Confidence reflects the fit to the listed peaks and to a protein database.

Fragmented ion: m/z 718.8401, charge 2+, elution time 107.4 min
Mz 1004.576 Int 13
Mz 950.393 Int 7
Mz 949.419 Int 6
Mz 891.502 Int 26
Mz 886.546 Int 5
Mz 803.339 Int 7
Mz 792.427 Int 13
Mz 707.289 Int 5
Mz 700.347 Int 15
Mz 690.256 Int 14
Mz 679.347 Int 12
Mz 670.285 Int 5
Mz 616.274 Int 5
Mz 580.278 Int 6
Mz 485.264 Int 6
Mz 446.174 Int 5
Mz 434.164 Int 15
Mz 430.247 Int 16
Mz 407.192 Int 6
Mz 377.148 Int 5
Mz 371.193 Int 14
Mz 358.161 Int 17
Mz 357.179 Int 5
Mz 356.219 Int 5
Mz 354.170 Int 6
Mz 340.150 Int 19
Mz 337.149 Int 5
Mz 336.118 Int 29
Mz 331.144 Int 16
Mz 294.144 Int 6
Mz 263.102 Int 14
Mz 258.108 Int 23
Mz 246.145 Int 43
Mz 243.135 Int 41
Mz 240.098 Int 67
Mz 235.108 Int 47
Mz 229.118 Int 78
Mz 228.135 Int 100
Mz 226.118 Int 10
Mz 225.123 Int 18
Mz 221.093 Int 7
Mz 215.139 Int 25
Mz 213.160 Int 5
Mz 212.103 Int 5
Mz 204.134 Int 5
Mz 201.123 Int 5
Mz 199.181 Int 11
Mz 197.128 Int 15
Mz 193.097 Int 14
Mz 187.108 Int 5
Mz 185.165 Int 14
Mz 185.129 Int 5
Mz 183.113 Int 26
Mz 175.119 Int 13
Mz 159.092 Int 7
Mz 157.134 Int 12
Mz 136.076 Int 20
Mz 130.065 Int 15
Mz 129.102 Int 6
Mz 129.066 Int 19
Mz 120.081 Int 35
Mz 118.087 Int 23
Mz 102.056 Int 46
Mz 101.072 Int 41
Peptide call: DFNGC(cam)LIELEQV
ID confidence: almost certain
Elemental formula: C62H97N15O22S
Matched intensity: 48%
Protein: methylmalonyl-CoA epimerase (Pden_2178, A1B426)
Species: Paracoccus denitrificans
Measured neutral mass: 1435.666 Da
Assigned peaks: y2-H2O = 228.14, y2-NH3 = 229.12, a2 = 235.11, imm E = 102.06, y2 = 246.15, imm Q = 101.07, imm F = 120.08, y1 = 118.09, y3-NH3 = 358.16, int. GC(cam)L = 331.14, b4 = 434.16, int. LEQ = 371.19, b6-NH3 = 690.26, b2 = 263.10, b7-NH3 = 803.34, int. IELE = 485.26, b8 = 949.42, int. LIE = 356.22, b6 = 707.29, y3-H2O = 357.18, b3 = 377.15

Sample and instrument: The sample originates from Paracoccus denitrificans PD1222. The sample: strain: PD1222; material: cells; time: mid-exponential phase; extract: SDS lysate, tryptic peptides (SP3). The sample was digested using trypsin. Acquisition instrument: Q Exactive.